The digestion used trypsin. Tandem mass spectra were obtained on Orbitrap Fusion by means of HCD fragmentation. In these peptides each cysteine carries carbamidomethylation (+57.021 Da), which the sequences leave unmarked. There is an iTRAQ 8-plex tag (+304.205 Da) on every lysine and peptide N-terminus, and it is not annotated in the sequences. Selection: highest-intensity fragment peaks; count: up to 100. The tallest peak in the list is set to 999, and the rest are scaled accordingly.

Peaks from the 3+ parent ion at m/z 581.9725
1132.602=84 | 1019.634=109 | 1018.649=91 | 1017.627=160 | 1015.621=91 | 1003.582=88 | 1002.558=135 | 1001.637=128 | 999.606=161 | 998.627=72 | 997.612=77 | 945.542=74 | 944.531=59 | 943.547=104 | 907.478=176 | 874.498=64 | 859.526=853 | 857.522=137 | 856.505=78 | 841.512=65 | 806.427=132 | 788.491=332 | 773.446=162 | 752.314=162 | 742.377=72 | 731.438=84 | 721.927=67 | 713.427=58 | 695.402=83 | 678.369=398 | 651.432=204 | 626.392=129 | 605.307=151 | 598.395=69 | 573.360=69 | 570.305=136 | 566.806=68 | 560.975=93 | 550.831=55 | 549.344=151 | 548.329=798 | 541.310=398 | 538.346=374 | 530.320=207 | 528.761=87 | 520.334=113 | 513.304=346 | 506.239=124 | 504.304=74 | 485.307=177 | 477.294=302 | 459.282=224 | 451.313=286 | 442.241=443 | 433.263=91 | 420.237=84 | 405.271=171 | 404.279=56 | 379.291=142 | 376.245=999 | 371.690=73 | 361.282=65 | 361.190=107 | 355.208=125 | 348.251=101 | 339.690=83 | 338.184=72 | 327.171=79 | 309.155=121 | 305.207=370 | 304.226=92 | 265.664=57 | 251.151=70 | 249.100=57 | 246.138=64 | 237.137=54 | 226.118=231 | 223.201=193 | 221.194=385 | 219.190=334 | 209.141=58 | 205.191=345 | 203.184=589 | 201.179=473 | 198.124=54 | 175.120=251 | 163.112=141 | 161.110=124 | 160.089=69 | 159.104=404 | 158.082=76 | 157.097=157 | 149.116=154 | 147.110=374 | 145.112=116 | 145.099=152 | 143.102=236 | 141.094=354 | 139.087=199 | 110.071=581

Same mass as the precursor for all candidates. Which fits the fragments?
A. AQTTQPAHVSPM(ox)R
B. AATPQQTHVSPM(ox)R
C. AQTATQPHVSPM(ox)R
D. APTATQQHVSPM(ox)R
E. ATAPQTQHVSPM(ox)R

Chosen: E (ATAPQTQHVSPM(ox)R). Matched b and y ions per candidate: 9 for A, 10 for B, 9 for C, 9 for D and 12 for E.

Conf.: 0.99
Peak assignments: 175.120 is y1 | 506.239 is y4 | 605.307 is y5 | 742.377 is y6 | 371.690 is y6^2 | 376.245 is b1 | 477.294 is b2 | 548.329 is b3 | 773.446 is b5 | 874.498 is b6 | 1002.558 is b7 | 570.305 is b8^2 | 355.208 is y3-CH4SO | 442.241 is y4-CH4SO | 541.310 is y5-CH4SO | 678.369 is y6-CH4SO | 339.690 is y6-CH4SO^2 | 806.427 is y7-CH4SO | 907.478 is y8-CH4SO | 459.282 is b2-H2O | 530.320 is b3-H2O | 348.251 is a1 | 520.334 is a3 | 110.071 is H immonium